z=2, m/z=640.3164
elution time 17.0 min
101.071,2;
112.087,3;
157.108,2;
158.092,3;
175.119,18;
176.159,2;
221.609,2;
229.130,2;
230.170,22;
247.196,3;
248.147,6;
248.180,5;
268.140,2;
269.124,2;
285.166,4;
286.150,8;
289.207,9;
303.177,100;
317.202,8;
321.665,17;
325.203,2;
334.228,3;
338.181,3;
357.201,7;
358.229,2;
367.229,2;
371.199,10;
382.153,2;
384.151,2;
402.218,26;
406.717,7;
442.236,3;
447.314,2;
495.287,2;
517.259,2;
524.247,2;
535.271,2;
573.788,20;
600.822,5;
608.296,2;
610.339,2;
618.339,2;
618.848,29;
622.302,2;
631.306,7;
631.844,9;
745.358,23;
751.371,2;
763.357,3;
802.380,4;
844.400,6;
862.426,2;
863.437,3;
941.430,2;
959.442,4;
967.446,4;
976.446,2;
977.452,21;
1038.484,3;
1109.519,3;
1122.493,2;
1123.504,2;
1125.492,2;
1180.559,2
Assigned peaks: 175.119 = y1 +R; 303.177 = y2 +Q; 745.358 = y7; 317.202 = b1 +(+229.16)-S; 535.271 = b2 +W(+31.99); 763.357 = b5 +GGN; 862.426 = b6 +V; 977.452 = b7 +D; 157.108 = y1-H2O; 158.092 = y1-NH3; 285.166 = y2-H2O; 286.150 = y2-NH3; 517.259 = b2-H2O; 959.442 = b7-H2O; 289.207 = a1; 101.071 = imm(Q); 112.087 = imm(R-NH3); 230.170 = tag ion
Call: (+229.16)-SW(+31.99)GGNVDQR (0.90)
PTMs: a TMT 6/10/11-plex tag on the N-terminus and dioxidation on W2; Chemical formula: C50[13C]4H83N16[15N]O19; Calculated mass: 1278.6156 Da; Mass error: +2.1 ppm; Share of listed intensity explained: 51%; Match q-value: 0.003; Observed mass: 1278.618 Da

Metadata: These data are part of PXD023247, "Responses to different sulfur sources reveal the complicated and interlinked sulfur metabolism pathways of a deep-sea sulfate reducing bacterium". Sample from Oceanidesulfovibrio marinus. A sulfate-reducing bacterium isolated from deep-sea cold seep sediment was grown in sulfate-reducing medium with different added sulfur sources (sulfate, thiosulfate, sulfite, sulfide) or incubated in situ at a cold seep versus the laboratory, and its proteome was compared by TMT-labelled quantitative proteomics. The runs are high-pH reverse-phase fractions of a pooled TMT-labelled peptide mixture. Sample details: run type: fraction series; strain: CS1; material: cells. The peptides come from proteins digested with trypsin. Setup: Q Exactive Plus, HCD.